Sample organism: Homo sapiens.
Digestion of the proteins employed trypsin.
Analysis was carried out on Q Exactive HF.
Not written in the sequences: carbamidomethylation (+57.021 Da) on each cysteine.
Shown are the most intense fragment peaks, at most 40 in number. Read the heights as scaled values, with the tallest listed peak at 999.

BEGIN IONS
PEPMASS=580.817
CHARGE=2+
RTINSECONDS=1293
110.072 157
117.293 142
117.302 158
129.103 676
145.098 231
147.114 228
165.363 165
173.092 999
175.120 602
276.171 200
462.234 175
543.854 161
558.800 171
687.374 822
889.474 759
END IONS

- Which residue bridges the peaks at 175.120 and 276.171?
  That is a gap of 101.051, so it matches threonine (T) (residue mass 101.048).

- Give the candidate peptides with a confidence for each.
  TAVTTPKGETR
Probability: 99%

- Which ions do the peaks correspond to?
  b2 173.09, y6 687.37, y8 889.47, y1 175.12, a2 145.10, y2 276.17, y4 462.23

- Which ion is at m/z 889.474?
  At m/z 889.474: y8, corresponding to the last 8 residues (TTPKGETR), charge 1+.

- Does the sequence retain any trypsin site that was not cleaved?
  1, after K7.

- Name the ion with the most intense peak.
  m/z: 173.092 | Ion: b2 | Description: the first 2 residues (TA), charge 1+

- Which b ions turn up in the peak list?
  b2.